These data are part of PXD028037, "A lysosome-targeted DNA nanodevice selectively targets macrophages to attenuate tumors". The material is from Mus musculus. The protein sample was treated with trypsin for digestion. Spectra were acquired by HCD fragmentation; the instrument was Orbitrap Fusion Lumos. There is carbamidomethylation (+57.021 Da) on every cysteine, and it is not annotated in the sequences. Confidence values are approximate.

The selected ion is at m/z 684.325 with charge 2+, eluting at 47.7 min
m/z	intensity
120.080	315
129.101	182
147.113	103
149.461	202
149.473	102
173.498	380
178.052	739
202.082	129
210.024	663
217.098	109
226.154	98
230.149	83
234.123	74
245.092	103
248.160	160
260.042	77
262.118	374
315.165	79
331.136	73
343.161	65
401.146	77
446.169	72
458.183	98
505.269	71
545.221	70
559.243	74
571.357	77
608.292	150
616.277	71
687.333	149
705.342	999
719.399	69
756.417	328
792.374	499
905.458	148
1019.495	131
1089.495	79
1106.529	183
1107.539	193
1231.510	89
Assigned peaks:
| m/z | ion |
|---|---|
| 147.11 | y1 +K |
| 248.16 | y2 +T |
| 608.29 | y6 |
| 705.34 | y7 +P |
| 792.37 | y8 +S |
| 905.46 | y9 +L |
| 1019.50 | y10 +N |
| 1106.53 | y11 +S |
| 262.12 | b2 +FN |
| 129.10 | y1-H2O |
| 230.15 | y2-H2O |
| 687.33 | y7-H2O |
| 1089.50 | y11-NH3 |
| 245.09 | b2-NH3 |
| 331.14 | b3-H2O |
| 446.17 | b4-NH3 |
| 559.24 | b5-NH3 |
| 234.12 | a2 |
| 202.08 | int NS |
| 315.17 | int SNL |
| 343.16 | int SPGT |
| 120.08 | imm(F) |
| 1107.54 | y11 M+1 |
Call: FNSNLSPGTSDTK [confident]
PTMs: none
Explained intensity: 57%
Backbone bonds with an ion: 8 of 12
Protein match: Macrophage mannose receptor 1 (Mrc1, Q61830)
Position in protein: 1430-1442
Species: Mus musculus
Specificity: one end was not made by the enzyme